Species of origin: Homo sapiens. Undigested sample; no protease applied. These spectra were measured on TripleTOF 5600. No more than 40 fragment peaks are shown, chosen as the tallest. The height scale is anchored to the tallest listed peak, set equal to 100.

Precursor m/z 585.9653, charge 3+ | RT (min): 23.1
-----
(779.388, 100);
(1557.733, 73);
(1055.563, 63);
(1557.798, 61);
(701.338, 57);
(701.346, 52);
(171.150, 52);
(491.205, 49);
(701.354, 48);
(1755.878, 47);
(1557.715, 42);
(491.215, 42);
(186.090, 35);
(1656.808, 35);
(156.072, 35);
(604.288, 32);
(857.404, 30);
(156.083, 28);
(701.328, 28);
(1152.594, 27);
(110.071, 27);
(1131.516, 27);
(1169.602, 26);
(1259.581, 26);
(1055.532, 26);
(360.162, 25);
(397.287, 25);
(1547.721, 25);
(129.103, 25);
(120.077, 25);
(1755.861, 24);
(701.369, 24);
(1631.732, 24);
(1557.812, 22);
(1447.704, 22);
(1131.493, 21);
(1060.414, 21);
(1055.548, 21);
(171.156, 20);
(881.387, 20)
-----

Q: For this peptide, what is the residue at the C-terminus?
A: H (histidine).

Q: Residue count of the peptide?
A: A total of 16 residues.

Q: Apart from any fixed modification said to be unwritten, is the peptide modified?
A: No, none to report.

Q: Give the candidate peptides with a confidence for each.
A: VVGQLKADEDPIMGFH
How sure: 99%

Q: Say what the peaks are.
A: imm. H (110.07), y1 (156.07), a2 (171.15), GQ internal (186.09), y3 (360.16), y4 (491.21), y5 (604.29), y6 (701.35), y14++ (779.39), b10 (1055.53), y9 (1060.41), y10 (1131.49), b11 (1152.59), y11 (1259.58), y14 (1557.73), y15 (1656.81), p (1755.86)

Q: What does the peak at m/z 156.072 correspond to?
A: m/z 156.072 is assigned as y1, that is, the last residue (H), charge 1+.